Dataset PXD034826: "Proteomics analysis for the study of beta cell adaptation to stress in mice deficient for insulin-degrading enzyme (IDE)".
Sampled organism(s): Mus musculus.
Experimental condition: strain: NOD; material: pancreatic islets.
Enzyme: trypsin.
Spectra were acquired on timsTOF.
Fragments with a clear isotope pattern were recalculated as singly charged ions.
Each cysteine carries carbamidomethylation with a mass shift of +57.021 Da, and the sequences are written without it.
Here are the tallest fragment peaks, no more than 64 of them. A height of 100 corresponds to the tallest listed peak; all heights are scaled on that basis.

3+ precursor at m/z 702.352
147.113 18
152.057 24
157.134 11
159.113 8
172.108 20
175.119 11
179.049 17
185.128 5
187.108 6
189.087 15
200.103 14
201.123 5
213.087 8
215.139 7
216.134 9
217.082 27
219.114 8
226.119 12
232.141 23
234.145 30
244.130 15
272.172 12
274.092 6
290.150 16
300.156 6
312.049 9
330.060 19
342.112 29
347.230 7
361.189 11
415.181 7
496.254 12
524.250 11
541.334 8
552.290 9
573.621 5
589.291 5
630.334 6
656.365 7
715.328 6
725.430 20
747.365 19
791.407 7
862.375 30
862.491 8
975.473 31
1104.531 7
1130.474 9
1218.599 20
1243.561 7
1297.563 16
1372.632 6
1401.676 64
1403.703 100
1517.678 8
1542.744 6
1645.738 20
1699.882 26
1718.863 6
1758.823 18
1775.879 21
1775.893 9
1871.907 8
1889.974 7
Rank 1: SEIGHEEFSNIHHQLISK
Certainty: 99%
Could also be: n/a
PTMs: none; Elemental formula: C92H141N27O30; Theoretical neutral mass: 2104.0338 Da; Backbone bonds with an ion: 12 of 17; Protein: UDP-glucose:glycoprotein glucosyltransferase 1 (Uggt1, Q6P5E4); Protein's organism: Mus musculus; Precursor neutral mass: 2104.034 Da; Order not fixed by the main ion series: S1-E2, E6-N10
Identified fragments:
147.113 18 y1
152.057 24 none
157.134 11 none
159.113 8 none
172.108 20 none
175.119 11 none
179.049 17 none
185.128 5 none
187.108 6 none
189.087 15 a2
200.103 14 none
201.123 5 none
213.087 8 none
215.139 7 none
216.134 9 y2-H2O
217.082 27 b2
219.114 8 none
226.119 12 none
232.141 23 none
234.145 30 y2
244.130 15 none
272.172 12 none
274.092 6 none
290.150 16 none
300.156 6 internal EIG
312.049 9 none
330.060 19 none
342.112 29 none
347.230 7 y3
361.189 11 none
415.181 7 none
496.254 12 a5
524.250 11 b5
541.334 8 none
552.290 9 none
573.621 5 none
589.291 5 none
630.334 6 none
656.365 7 none
715.328 6 none
725.430 20 y6
747.365 19 none
791.407 7 y13^2
862.375 30 none
862.491 8 y7
975.473 31 none
1104.531 7 none
1130.474 9 b10
1218.599 20 none
1243.561 7 b11
1297.563 16 none
1372.632 6 none
1401.676 64 none
1403.703 100 none
1517.678 8 b13
1542.744 6 none
1645.738 20 b14
1699.882 26 none
1718.863 6 y14
1758.823 18 b15
1775.879 21 y15
1775.893 9 none
1871.907 8 b16
1889.974 7 none